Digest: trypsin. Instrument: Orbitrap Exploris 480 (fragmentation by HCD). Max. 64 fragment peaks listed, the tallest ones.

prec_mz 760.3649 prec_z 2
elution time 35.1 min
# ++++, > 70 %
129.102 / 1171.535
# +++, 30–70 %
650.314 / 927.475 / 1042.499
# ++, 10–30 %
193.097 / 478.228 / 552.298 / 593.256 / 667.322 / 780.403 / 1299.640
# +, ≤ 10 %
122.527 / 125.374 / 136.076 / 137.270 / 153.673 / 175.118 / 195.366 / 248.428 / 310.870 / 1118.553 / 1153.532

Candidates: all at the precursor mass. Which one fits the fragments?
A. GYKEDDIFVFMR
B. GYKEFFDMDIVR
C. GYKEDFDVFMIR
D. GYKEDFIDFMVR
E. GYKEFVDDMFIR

GYKEDFIDFMVR, candidate D. Matched b and y ions per candidate: 9 for A, 6 for B, 9 for C, 11 for D and 6 for E.

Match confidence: 99%
Fragment annotation: y9 1171.535, y8 1042.499, y10^2 650.314, y7 927.475, y4 552.298, y5 667.322, a2 193.097, b4 478.228, y6 780.403, y10 1299.640, b5 593.256, y1 175.118, y9-H2O 1153.532, Imm-Y 136.076